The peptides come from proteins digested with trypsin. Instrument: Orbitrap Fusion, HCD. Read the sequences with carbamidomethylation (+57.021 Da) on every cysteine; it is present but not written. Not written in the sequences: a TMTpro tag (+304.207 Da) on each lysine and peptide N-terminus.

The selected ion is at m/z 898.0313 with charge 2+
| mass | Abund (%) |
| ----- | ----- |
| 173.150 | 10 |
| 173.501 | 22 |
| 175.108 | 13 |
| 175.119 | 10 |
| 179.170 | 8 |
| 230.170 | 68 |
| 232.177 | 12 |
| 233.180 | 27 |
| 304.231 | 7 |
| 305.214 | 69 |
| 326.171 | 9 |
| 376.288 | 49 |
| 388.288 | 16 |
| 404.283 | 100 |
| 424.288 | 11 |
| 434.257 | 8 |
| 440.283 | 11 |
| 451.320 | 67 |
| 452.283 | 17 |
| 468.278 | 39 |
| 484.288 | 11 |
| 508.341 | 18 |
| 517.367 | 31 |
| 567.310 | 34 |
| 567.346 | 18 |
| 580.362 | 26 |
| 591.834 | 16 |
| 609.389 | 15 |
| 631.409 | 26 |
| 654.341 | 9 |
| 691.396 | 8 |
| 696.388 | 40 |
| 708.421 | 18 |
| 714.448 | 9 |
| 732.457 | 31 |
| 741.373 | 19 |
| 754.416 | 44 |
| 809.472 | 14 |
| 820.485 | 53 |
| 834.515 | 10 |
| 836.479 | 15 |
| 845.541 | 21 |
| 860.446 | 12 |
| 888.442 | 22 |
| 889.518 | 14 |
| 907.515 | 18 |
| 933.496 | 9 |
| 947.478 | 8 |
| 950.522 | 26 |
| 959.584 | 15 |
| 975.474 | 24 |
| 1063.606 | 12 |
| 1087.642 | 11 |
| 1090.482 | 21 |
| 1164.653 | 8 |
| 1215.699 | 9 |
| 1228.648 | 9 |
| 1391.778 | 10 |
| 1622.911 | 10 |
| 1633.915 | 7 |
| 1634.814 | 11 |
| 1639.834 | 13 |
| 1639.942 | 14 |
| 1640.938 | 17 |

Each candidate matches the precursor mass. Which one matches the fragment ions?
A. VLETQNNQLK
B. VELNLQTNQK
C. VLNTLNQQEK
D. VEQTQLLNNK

Option: C; peptide: VLNTLNQQEK. Matched b and y ions by option: 5 for A, 4 for B, 17 for C and 4 for D.

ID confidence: confident
Fragment annotation: y1+ = 451.320; y2+ = 580.362; y3+ = 708.421; y4+ = 836.479; y5+ = 950.522; y6+ = 1063.606; y7+ = 1164.653; y9+ = 1391.778; y9++ = 696.388; b1+ = 404.283; b2+ = 517.367; b3+ = 631.409; b4+ = 732.457; b5+ = 845.541; b6+ = 959.584; b7+ = 1087.642; b8+ = 1215.699; y3-NH3+ = 691.396; y5-NH3+ = 933.496; b4-H2O+ = 714.448; a1+ = 376.288; precursor-NH3++ = 889.518; intact tag = 305.214